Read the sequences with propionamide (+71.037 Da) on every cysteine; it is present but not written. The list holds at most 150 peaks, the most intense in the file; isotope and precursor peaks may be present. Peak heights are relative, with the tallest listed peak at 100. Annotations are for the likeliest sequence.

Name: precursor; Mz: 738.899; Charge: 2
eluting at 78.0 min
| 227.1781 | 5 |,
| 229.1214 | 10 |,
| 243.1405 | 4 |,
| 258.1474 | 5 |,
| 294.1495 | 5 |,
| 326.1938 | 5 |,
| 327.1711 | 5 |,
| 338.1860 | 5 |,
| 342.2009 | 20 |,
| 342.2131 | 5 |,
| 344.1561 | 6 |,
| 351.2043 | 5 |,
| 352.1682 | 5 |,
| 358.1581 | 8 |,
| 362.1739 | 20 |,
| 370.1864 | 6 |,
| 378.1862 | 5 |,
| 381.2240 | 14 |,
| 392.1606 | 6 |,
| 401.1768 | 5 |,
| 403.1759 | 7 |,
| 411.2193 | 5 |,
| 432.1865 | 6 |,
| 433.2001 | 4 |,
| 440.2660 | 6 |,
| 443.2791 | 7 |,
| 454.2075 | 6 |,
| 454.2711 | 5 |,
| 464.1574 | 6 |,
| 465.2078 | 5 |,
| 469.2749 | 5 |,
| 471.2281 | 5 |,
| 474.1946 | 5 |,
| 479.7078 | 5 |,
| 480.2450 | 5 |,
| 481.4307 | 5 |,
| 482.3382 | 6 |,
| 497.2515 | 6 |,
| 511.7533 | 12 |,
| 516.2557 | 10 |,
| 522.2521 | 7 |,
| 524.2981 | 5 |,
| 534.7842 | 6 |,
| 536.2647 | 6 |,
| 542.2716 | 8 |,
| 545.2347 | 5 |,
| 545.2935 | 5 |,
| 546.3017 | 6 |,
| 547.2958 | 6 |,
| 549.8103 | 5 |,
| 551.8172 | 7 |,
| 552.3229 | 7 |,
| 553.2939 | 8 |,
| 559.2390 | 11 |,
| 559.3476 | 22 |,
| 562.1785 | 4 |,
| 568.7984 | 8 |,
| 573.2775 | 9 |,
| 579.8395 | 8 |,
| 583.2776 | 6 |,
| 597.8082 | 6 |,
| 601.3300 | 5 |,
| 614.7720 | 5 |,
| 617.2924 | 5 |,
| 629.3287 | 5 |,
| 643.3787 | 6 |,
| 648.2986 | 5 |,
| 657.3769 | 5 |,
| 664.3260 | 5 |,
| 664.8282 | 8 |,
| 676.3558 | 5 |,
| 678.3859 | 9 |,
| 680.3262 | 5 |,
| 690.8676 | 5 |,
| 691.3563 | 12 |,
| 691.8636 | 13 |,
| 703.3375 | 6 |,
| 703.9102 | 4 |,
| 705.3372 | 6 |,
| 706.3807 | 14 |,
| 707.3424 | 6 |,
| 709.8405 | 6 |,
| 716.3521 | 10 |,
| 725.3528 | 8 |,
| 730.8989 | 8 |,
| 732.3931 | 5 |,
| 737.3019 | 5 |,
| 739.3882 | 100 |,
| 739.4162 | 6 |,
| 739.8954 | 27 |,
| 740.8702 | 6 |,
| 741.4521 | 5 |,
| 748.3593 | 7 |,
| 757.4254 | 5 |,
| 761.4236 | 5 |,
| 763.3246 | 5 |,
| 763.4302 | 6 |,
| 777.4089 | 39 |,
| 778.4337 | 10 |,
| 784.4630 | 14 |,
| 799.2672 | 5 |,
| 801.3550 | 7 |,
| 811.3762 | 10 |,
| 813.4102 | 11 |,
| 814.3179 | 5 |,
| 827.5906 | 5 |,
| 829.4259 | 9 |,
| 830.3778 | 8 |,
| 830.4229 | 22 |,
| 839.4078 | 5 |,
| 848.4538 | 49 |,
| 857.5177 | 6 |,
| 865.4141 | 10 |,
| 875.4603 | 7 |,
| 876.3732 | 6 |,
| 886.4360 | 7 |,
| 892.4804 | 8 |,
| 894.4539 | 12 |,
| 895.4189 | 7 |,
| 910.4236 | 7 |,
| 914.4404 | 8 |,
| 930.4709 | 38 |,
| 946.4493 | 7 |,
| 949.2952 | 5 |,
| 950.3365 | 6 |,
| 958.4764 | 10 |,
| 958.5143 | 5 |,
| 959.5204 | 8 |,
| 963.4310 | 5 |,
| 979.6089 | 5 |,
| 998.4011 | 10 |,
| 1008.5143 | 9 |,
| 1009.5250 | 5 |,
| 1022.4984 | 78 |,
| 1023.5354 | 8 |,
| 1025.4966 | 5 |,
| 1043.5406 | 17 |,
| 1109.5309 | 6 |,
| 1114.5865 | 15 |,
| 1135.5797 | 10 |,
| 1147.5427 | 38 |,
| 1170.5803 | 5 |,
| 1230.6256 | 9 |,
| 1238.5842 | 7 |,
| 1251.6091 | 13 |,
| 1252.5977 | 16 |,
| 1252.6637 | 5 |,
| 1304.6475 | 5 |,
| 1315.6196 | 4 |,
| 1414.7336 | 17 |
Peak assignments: 227.1781 is b2, 258.1474 is y2-H2O, 342.2009 is b3, 511.7533 is y9²⁺, 559.3476 is y5, 617.2924 is y11-NH3²⁺, 629.3287 is b5, 706.3807 is y6, 777.4089 is y7, 848.4538 is y8, 1022.4984 is y9, 1135.5797 is y10
Match: LLDICAAM(+15.99)GLLEK (prob. 0.99)
Mods: oxidation on M8
Formula: C64H113N15O20S2
Calculated mass: 1475.7728 Da
Explained intensity: 19%
From protein: Probable bifunctional dTTP/UTP pyrophosphatase/methyltransferase protein (ASMTL, O95671)
Position in protein: 338-350
Species: Homo sapiens
Precursor neutral mass: 1475.783 Da
Order not fixed by the main ion series: G9-K13

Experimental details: The sample was obtained from Homo sapiens. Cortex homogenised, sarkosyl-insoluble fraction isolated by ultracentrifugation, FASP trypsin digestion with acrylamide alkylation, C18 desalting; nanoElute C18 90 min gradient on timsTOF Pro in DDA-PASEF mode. The sample: material: cerebral cortex; clinical group: chronic traumatic encephalopathy; extract: sarkosyl-insoluble fraction. Enzyme used for proteolysis: trypsin. Data were collected on timsTOF Pro.